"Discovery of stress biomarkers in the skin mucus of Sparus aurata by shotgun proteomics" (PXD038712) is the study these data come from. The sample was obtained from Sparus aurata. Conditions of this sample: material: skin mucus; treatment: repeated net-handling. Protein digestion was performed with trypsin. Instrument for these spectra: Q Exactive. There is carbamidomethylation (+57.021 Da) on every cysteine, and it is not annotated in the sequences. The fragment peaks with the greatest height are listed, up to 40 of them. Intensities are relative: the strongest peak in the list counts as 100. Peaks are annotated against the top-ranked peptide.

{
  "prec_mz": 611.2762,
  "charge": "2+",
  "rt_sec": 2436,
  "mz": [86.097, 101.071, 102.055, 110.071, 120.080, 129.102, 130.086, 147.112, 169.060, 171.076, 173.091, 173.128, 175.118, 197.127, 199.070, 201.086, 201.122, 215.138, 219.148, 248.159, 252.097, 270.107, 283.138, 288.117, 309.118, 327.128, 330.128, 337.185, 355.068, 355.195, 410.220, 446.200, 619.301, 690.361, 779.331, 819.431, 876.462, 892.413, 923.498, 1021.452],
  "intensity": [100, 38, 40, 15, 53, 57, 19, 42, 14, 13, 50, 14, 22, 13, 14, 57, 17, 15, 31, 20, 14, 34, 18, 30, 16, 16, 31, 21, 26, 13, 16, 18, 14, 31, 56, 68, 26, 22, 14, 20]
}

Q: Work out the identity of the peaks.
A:
ion	m/z
y1 +R	175.118
y5	619.301
y6 +C	779.331
y7 +I	892.413
y8 +E	1021.452
b2 +AE	201.086
b3 +E	330.128
a2	173.091
immonium L/I	86.097
immonium E	102.055

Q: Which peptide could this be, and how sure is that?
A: AEEICEDISR (confidence 99%)

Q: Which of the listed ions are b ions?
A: b2 and b3.

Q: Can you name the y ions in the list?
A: y1, y5, y6, y7 and y8.

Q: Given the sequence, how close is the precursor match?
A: Expected m/z 611.2744; deviation +2.9 ppm.

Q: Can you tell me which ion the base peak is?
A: The identity of the m/z 86.097 peak is immonium L/I: the immonium ion of leucine or isoleucine.